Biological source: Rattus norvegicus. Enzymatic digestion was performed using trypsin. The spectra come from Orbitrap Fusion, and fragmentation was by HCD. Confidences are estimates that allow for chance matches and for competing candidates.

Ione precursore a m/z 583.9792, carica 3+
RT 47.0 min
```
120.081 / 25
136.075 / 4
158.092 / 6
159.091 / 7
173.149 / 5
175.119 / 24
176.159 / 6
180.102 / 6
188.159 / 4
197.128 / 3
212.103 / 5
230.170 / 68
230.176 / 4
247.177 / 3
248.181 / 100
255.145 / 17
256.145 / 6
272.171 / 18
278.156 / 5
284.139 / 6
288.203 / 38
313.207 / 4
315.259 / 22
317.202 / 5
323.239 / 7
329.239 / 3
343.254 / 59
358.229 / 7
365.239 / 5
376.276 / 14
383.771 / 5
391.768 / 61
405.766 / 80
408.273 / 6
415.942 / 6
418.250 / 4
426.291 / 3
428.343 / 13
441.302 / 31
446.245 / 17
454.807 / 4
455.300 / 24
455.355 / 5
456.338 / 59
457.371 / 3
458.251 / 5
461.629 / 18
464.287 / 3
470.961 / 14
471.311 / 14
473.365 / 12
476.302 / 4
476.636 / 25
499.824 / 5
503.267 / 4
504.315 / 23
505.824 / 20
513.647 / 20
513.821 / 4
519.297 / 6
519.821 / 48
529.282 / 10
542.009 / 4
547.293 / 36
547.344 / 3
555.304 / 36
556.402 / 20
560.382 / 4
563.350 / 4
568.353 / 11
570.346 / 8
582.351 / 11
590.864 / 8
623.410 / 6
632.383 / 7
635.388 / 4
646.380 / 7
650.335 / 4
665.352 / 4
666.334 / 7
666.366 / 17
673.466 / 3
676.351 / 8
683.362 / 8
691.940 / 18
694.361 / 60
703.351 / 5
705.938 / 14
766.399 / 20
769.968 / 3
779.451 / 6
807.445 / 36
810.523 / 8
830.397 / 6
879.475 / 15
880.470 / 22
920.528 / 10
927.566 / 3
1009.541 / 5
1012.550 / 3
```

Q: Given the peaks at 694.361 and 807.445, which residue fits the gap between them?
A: The spacing of 113.084 matches leucine or isoleucine (L/I), whose residue mass is 113.084.

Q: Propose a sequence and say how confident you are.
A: [TMT6plex]-SETFLLM[Oxidation]QPWPR
Reliability: secure, 99%

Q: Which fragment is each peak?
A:
mz,ion
120.081,immonium F
158.092,y1-NH3
159.091,immonium W
175.119,y1
230.170,intact tag
255.145,y2-NH3
272.171,y2
278.156,y4 2+
317.202,b1
418.250,a2
446.245,b2
458.251,y3
519.297,a3
529.282,b3-H2O
547.293,b3
555.304,y4
666.334,y5-NH3
666.366,a4
676.351,b4-H2O
683.362,y5
694.361,b4
766.399,y6-CH4SO
779.451,a5
807.445,b5
830.397,y6
920.528,b6